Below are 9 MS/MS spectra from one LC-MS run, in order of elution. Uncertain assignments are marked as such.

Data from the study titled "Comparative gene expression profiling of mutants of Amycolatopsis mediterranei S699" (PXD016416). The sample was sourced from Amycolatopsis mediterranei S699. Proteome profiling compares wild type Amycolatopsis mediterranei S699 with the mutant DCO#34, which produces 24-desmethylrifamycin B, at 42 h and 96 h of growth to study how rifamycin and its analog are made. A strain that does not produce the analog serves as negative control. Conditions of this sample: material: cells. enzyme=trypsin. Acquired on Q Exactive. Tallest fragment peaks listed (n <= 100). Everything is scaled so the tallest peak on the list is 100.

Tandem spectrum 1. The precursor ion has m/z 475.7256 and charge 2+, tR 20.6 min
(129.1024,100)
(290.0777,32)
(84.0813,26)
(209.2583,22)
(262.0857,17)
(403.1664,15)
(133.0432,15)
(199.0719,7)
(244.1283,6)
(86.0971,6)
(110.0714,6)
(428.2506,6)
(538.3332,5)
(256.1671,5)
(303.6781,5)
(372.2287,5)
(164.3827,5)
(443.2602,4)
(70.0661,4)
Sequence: no reliable match
Precursor neutral mass: 949.437 Da

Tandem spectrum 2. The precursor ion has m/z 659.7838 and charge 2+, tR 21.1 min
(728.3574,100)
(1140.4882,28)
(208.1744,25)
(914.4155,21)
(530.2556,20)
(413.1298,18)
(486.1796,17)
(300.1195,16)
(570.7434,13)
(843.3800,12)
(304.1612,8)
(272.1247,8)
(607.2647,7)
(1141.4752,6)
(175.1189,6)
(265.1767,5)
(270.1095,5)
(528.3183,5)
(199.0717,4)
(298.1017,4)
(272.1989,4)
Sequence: unidentified
Precursor neutral mass: 1317.553 Da

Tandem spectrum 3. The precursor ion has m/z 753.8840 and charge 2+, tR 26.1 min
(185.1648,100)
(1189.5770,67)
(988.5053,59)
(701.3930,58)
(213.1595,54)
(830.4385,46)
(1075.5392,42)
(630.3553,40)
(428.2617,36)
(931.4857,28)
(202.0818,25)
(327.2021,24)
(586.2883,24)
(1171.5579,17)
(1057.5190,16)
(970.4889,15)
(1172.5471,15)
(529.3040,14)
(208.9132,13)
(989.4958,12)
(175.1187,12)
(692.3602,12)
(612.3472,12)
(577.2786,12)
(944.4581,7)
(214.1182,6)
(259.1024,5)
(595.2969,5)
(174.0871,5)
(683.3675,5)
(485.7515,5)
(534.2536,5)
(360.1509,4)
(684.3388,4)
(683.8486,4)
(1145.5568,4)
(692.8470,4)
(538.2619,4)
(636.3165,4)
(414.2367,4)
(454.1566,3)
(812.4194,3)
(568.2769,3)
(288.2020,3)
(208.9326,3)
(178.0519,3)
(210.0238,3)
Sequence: unidentified
Precursor neutral mass: 1505.753 Da

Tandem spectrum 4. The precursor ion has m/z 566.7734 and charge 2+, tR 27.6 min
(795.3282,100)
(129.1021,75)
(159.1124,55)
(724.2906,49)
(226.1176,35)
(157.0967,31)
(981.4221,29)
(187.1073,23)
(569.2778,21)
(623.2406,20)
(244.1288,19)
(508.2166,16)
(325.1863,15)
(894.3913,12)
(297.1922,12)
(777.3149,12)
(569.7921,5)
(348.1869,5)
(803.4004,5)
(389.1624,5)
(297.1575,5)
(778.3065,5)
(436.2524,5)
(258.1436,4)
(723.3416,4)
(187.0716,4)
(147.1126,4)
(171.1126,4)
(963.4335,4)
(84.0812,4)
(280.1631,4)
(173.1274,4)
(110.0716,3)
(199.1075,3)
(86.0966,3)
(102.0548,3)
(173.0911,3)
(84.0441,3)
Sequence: unknown
Precursor neutral mass: 1131.532 Da

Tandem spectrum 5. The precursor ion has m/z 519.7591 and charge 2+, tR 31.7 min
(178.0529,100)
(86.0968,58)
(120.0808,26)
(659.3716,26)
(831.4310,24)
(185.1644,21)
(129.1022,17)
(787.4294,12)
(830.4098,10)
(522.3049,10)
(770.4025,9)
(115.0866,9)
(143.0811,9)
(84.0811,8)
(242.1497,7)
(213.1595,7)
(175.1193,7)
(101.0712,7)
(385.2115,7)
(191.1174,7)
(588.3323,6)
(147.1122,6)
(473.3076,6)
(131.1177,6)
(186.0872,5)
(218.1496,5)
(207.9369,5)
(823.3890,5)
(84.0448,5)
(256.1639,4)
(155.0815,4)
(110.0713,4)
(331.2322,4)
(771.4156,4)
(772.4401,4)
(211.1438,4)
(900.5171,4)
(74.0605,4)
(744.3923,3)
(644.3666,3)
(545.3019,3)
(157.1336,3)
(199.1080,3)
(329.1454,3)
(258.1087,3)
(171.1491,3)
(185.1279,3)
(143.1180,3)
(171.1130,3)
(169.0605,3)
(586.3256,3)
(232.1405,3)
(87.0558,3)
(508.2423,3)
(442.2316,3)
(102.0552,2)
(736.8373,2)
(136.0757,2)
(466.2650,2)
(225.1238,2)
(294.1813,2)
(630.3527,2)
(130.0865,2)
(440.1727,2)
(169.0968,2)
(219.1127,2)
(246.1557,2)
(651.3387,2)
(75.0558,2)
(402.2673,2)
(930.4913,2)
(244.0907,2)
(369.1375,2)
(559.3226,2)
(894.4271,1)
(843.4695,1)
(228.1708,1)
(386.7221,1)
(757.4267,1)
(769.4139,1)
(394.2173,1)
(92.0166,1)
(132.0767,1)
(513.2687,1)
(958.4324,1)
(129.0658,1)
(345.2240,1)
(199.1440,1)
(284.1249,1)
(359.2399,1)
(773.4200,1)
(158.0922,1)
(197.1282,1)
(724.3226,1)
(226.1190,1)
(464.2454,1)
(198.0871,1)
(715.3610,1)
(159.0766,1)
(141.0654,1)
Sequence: unknown
Precursor neutral mass: 1037.504 Da

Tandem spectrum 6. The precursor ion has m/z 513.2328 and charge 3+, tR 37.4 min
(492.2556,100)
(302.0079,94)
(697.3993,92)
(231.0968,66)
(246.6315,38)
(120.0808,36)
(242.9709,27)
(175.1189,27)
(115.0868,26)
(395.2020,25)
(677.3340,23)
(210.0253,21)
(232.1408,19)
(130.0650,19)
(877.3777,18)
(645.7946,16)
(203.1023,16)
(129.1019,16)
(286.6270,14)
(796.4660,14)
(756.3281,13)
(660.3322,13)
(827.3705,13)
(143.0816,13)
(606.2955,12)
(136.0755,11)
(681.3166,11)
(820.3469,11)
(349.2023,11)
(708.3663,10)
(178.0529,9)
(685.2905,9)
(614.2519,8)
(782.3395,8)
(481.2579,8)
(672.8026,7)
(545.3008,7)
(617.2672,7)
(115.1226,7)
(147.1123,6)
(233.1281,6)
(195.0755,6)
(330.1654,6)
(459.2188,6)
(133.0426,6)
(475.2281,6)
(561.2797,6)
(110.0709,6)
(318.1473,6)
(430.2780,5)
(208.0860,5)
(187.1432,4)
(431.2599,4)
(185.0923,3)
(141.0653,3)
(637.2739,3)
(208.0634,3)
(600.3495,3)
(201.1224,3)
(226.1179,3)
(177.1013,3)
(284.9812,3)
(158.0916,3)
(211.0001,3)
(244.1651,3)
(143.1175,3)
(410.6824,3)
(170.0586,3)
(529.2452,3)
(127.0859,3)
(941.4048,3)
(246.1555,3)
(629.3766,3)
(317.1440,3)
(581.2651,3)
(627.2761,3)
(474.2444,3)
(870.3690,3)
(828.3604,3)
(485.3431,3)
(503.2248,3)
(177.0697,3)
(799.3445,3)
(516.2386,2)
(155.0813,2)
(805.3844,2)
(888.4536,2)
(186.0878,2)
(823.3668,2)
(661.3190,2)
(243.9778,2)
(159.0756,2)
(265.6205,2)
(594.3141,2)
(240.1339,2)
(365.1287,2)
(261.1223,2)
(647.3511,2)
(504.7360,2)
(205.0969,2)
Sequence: unidentified
Precursor neutral mass: 1536.677 Da

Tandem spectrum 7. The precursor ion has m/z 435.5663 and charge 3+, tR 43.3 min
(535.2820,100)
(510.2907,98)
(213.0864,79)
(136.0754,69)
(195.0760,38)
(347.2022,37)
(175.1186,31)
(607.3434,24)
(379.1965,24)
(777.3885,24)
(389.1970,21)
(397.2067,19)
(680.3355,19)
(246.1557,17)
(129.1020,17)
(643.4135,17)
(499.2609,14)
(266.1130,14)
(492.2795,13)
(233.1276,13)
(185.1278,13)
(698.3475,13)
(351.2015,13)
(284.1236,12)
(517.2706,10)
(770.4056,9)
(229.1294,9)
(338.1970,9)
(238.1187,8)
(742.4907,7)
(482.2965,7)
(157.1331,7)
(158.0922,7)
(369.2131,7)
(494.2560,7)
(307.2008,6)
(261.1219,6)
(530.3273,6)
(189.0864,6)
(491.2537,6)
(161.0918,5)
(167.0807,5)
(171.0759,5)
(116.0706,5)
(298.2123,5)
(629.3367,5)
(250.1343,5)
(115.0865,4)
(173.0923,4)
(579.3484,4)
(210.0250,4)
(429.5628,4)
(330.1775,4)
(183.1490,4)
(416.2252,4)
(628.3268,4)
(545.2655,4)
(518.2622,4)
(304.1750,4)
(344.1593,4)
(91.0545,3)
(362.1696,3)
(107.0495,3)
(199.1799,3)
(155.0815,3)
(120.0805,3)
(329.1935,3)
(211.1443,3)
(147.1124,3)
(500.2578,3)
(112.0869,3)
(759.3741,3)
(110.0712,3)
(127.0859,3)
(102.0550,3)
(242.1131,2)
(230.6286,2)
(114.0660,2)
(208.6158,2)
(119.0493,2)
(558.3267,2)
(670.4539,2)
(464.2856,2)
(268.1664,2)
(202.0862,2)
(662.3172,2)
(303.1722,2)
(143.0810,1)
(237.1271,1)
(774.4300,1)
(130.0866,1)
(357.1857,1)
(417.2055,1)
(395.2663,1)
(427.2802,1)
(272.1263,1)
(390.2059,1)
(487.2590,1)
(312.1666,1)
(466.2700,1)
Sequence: no reliable match
Precursor neutral mass: 1303.677 Da

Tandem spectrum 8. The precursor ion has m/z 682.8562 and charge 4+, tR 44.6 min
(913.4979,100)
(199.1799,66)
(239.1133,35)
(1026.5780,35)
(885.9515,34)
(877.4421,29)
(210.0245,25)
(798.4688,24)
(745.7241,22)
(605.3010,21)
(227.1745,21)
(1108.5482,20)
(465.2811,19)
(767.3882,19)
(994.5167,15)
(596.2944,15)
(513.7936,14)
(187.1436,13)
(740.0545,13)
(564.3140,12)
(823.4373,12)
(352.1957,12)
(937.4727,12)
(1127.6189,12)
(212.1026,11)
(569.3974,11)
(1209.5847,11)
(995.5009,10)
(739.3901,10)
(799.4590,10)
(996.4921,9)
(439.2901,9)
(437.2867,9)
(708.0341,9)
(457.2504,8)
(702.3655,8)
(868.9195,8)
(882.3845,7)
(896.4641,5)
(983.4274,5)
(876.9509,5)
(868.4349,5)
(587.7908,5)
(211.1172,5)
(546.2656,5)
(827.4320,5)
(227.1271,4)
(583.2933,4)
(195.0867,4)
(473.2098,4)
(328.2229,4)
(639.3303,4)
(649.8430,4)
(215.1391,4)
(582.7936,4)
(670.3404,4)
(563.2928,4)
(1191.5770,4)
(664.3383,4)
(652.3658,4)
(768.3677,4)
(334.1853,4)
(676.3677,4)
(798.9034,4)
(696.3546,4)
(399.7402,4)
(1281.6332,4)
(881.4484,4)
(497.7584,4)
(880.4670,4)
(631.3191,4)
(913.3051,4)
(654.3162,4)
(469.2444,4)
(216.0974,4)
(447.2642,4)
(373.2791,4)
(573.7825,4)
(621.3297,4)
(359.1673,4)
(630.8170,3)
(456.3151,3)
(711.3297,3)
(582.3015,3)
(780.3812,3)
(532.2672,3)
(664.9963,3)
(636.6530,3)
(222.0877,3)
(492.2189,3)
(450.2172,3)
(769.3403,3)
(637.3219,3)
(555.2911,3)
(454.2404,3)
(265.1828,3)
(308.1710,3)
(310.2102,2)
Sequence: not identified
Precursor neutral mass: 2727.396 Da

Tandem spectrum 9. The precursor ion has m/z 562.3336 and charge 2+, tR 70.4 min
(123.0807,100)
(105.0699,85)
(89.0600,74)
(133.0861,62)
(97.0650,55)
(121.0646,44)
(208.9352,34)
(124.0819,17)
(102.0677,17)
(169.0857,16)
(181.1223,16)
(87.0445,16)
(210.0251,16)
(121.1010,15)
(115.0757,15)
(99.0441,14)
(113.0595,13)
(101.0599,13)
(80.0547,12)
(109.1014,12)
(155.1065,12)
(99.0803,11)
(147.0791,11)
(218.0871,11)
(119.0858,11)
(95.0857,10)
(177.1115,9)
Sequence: unassigned
Precursor neutral mass: 1122.653 Da